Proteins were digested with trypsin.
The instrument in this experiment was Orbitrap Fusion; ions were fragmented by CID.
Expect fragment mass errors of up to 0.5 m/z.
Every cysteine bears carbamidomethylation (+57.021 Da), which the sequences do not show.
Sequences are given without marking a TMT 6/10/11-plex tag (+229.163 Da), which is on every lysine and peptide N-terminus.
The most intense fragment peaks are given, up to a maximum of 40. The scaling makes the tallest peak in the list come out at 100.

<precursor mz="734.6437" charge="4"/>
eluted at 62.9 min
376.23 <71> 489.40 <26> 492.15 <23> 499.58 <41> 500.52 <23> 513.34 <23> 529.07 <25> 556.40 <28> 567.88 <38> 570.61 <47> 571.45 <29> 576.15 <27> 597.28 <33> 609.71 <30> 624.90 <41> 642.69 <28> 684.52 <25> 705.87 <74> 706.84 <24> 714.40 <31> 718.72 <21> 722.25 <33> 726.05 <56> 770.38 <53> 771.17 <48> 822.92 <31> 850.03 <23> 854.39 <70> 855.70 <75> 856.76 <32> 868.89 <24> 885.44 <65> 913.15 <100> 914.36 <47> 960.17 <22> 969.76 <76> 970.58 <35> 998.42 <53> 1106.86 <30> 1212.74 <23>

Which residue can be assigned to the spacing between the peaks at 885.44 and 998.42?
The distance between the peaks is 112.98, which fits the residue mass of leucine or isoleucine (L/I), 113.08.

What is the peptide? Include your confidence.
GYFCQLIDGLEYLHSQGIVHK (prob. 99%)

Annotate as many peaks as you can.
376.23 [y_1], 513.34 [y_2], 567.88 [y_8^2], 705.87 [y_10^2], 770.38 [y_11^2], 855.70 [y_13^2], 913.15 [y_14^2], 684.52 [y_16^3], 597.28 [b_3], 885.44 [b_5], 998.42 [b_6], 556.40 [b_7^2], 854.39 [b_20^3], 969.76 [y_15^2 or b_14^2]